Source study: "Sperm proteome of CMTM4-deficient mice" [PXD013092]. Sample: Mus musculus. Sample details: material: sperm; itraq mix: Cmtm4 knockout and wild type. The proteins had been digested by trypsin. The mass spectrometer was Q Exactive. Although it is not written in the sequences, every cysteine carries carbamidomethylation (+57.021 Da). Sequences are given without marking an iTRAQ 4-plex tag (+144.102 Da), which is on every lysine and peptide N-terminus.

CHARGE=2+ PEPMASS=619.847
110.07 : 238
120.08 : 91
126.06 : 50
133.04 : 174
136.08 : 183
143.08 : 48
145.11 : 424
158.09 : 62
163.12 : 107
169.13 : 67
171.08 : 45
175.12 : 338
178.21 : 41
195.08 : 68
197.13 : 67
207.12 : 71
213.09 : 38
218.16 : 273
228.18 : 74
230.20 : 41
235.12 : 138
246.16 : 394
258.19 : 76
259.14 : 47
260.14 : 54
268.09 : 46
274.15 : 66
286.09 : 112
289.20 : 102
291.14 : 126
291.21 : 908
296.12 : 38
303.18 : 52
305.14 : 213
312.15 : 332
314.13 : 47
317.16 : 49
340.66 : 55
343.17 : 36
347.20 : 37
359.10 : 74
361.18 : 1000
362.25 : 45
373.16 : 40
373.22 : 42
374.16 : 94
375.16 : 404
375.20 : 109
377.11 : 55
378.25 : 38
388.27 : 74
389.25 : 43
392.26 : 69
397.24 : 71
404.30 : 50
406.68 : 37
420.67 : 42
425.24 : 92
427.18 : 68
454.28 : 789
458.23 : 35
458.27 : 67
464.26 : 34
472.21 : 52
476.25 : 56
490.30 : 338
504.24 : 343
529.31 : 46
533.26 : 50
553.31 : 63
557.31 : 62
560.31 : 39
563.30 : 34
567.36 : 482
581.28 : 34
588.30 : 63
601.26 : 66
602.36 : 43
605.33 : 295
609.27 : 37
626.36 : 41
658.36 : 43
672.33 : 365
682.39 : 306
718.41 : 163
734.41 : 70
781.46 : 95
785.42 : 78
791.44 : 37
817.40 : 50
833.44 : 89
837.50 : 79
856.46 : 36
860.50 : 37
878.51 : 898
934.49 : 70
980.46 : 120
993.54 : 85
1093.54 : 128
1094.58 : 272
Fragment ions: 291.21 [y1 +K], 454.28 [y2 +Y], 567.36 [y3 +I], 682.39 [y4 +D], 781.46 [y5 +V], 878.51 [y6 +P], 993.54 [y7 +D], 246.16 [b1 +T], 361.18 [b2 +D], 458.23 [b3 +P], 557.31 [b4 +V], 672.33 [b5 +D], 785.42 [b6 +I], 860.50 [y6-H2O], 343.17 [b2-H2O], 218.16 [a1], 529.31 [a4], 169.13 [PV-CO internal], 197.13 [PV internal], 213.09 [DP internal], 312.15 [DPV internal], 425.24 [PVDI internal], 427.18 [DPVD internal], 136.08 [imm Y], 145.11 [tag ion]
Candidate sequences:
1. TDPVDIYK | 99%
Modified residues: only the fixed ones; Elemental formula: C51[13C]6H91N11[15N]2O17; Intensity explained: 51%; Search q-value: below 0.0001; From protein: Ras GTPase-activating-like protein IQGAP1 (Iqgap1, Q9JKF1); Position in protein: 1089-1096; Taxon: Mus musculus; Residues whose order the peaks leave open: none